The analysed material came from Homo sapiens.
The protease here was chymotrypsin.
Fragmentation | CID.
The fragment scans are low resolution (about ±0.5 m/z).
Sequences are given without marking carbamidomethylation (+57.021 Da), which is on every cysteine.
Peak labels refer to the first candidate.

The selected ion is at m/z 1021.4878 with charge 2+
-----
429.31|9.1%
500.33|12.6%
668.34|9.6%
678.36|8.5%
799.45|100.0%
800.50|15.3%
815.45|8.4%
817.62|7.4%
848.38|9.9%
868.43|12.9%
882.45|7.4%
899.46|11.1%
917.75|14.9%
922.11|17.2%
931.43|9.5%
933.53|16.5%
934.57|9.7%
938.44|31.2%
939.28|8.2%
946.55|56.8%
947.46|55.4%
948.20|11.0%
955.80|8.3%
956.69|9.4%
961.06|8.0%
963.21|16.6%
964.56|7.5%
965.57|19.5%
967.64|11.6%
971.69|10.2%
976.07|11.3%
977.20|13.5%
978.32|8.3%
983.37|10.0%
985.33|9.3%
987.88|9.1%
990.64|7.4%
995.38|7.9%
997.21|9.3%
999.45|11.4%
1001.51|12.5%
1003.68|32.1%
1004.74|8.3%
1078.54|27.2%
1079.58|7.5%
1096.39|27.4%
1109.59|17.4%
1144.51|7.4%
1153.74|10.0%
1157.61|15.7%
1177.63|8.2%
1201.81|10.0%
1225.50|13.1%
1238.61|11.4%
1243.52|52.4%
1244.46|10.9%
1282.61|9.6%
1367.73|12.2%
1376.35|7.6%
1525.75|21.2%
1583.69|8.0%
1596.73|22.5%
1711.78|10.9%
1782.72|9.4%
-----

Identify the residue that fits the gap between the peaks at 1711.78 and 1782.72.
Gap 70.94: alanine (A), residue mass 71.04.

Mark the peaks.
{"799.45": "y7", "946.55": "y8 +F", "1109.59": "y9 +Y", "1238.61": "y10 +E", "1367.73": "y11 +E", "1583.69": "y13 +SE", "899.46": "y15^2 +VD", "933.53": "b8", "1096.39": "b9 +Y", "1243.52": "b10 +F", "1711.78": "b14", "1782.72": "b15 +A", "1225.50": "b10-18", "800.50": "y7 isotope", "934.57": "b8 isotope", "1244.46": "b10 isotope"}

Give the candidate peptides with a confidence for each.
#1 LMVDSEEEYFPEEIAKL - secure, 99%